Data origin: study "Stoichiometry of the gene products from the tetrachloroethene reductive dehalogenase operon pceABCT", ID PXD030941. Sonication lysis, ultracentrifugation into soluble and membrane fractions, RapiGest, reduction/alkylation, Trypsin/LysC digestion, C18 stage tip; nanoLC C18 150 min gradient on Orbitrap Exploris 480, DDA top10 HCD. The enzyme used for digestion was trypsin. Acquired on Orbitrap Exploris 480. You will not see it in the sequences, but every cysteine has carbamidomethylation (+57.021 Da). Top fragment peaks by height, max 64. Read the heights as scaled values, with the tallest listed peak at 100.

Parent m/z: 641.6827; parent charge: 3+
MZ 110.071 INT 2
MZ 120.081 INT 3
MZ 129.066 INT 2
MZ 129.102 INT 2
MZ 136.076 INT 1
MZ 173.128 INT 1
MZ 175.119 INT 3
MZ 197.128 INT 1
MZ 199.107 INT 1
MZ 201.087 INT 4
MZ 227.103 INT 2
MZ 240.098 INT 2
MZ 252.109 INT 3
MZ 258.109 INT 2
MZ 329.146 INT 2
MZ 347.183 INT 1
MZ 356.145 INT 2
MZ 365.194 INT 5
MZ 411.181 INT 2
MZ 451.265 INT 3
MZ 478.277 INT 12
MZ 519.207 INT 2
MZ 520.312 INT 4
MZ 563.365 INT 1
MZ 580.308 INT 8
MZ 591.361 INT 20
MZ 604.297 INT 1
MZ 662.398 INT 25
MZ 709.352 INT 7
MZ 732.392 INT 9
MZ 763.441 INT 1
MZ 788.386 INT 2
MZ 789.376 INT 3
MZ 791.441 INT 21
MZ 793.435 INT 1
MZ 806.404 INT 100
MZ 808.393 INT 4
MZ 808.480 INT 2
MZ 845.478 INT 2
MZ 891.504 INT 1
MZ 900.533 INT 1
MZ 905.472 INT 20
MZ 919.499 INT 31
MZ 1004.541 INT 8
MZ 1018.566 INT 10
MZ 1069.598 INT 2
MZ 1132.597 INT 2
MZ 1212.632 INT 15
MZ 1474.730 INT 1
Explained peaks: 175.119 is y(1) | 451.265 is y(3) | 580.308 is y(4) | 709.352 is y(5) | 806.404 is y(6) | 905.472 is y(7) | 1004.541 is y(8) | 1132.597 is y(9) | 252.109 is b(2) | 365.194 is b(3) | 478.277 is b(4) | 591.361 is b(5) | 662.398 is b(6) | 791.441 is b(7) | 919.499 is b(8) | 1018.566 is b(9) | 788.386 is y(6)-H2O | 789.376 is y(6)-NH3 | 347.183 is b(3)-H2O | 563.365 is a(5) | 763.441 is a(7) | 891.504 is a(8) | 197.128 is internal VP | 199.107 is internal PE-CO | 201.087 is internal AE | 227.103 is internal PE | 240.098 is internal EQ-H2O | 258.109 is internal EQ | 329.146 is internal AEQ | 356.145 is internal PEE | 519.207 is internal PEEY | 110.071 is immonium H | 136.076 is immonium Y
Candidates: {"HNIIIAEQVVPEEYLR": "99%"}
Mods: none; Elemental formula: C87H139N23O26; Theoretical neutral mass: 1922.0262 Da; Mass error: +0.1 ppm; Matched intensity: 86%; Bonds covered: 13 of 15; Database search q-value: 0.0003